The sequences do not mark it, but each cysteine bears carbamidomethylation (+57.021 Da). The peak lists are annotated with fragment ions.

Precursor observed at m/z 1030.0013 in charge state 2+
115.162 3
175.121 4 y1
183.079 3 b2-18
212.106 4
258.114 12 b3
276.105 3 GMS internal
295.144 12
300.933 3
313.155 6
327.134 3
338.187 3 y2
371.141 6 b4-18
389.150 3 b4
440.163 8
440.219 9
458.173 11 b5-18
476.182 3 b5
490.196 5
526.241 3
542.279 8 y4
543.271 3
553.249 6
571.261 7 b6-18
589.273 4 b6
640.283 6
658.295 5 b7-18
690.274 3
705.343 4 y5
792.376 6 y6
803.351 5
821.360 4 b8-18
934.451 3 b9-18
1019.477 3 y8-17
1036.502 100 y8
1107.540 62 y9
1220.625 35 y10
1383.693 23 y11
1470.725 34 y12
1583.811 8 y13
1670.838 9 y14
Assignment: EAGMSLSYLAPFSYGFYR, 99%
Modifications: none; Precursor mass error: +15.7 ppm; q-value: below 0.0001; From protein: N-acetyltransferase domain-containing protein (CKN69_01220, A0A7Z8G5A2); Organism: Carnobacterium divergens

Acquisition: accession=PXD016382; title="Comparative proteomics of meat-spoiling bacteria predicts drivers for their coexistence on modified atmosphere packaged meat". Cleaved with trypsin. Data were collected with HCD fragmentation on Q Exactive HF-X.